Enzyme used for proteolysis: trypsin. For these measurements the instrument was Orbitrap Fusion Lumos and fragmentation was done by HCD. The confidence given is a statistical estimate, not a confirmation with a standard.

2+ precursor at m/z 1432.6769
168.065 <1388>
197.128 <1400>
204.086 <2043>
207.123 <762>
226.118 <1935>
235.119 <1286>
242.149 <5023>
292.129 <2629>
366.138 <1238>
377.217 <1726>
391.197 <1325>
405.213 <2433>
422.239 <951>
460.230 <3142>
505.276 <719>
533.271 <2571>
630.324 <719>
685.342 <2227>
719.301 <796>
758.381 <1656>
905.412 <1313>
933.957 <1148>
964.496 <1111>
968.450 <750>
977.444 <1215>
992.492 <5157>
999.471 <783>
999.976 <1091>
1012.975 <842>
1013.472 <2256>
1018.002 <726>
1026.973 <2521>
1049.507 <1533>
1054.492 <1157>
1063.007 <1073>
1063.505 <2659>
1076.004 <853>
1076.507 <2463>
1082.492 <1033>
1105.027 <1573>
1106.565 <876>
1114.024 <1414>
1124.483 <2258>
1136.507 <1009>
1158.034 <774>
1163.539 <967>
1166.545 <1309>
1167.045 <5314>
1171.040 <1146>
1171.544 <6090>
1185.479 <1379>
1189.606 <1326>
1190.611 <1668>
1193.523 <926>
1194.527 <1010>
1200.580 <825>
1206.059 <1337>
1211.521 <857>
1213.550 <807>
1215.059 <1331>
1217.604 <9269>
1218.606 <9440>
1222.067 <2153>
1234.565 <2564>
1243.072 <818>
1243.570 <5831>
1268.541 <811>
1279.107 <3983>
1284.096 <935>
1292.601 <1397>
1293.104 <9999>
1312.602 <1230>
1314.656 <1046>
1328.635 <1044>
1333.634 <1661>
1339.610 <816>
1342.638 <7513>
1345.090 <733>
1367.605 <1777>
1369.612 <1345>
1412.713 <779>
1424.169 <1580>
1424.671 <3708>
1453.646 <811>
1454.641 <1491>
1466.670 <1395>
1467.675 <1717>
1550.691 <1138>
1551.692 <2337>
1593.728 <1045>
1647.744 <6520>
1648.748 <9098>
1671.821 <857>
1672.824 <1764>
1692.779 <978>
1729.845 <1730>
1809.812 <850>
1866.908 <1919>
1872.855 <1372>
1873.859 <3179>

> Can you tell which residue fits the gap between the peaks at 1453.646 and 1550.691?
It works out to 97.045, which fits proline (P) (residue mass 97.053).

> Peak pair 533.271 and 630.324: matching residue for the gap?
Subtraction gives 97.053, which matches the residue mass of proline (P) (97.053).

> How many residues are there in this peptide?
Residue count: 26.

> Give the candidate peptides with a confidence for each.
AAVYQPQPHPQPPPYGHC(cam)VTDSGVVY 99%

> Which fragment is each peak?
y10	1136.507
y11	1193.523
y13	1453.646
y14	1550.691
y15	1647.744
y17	1872.855
y21(2+)	1166.545
b3	242.149
b4	405.213
b5	533.271
b6	630.324
b7	758.381
b9	992.492
b11	1217.604
b12	1314.656
b15	1671.821
b18(2+)	1013.472
b19(2+)	1063.007
b21(2+)	1171.040
b23(2+)	1243.072
b24(2+)	1292.601
y21-NH3(2+)	1158.034
y22-NH3(2+)	1222.067
b11-NH3	1200.580
b19-NH3(2+)	1054.492
b23-NH3(2+)	1234.565
b24-NH3(2+)	1284.096
b25-NH3(2+)	1333.634
a4	377.217
a5	505.276
a9	964.496
a11	1189.606
parent-NH3(2+)	1424.169
int(VYQ)	391.197
int(PQPH)	460.230
int(PQPHPQ)	685.342
b19(2+) isotope	1063.505
a11 isotope	1190.611
y11 isotope	1194.527
b11 isotope	1218.606
parent-NH3(2+) isotope	1424.671
y15 isotope	1648.748

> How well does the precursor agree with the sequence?
Against the calculated m/z of 1432.6767, the error is +0.2 ppm.

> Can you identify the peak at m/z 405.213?
m/z 405.213, ion b4, the first 4 residues (AAVY), charge 1+.